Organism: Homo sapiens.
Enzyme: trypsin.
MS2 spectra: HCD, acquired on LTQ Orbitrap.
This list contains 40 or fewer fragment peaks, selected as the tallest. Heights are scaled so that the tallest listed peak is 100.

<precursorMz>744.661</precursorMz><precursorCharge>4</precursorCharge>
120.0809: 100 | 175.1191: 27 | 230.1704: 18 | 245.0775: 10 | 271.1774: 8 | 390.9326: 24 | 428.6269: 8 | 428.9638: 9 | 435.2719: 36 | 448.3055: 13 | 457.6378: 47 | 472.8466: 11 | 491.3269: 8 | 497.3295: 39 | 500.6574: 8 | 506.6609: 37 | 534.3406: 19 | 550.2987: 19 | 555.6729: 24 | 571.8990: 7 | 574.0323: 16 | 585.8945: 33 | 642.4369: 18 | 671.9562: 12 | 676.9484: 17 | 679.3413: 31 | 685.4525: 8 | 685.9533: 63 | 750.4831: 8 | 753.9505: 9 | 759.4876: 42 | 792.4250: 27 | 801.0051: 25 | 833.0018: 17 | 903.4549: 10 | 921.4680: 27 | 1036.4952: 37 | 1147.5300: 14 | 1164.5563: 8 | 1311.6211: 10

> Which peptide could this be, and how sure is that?
(tmt)-K(tmt)K(tmt)PEISFM(ox)FQDEIEDFLR
P(correct): 0.99

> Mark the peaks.
120.08: imm(F)
175.12: y1
230.17: intact tag
245.08: internal DE
271.18: y2-NH3
390.93: b4^3+
428.63: b5^3+
428.96: b5^3+ iso1
435.27: y3
457.64: b6^3+
472.85: b2^2+
506.66: b7^3+
550.30: y4
555.67: b8^3+
585.89: b4^2+
642.44: b5^2+
676.95: b6-H2O^2+
679.34: y5
685.95: b6^2+
750.48: b7-H2O^2+
759.49: b7^2+
792.43: y6
833.00: b8^2+
903.45: y7-H2O
921.47: y7
1036.50: y8
1147.53: y9-NH3
1164.56: y9
1311.62: y10

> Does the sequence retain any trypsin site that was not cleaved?
Cleavage did not occur after K1; the total is 1.

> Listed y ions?
y1, y3, y4, y5, y6, y7, y8, y9 and y10.

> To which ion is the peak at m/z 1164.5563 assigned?
It is y9 at m/z 1164.5563: the last 9 residues (QDEIEDFLR), charge 1+.

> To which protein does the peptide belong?
E3 UFM1-protein ligase 1 (UFL1, O94874), residues 470 to 487.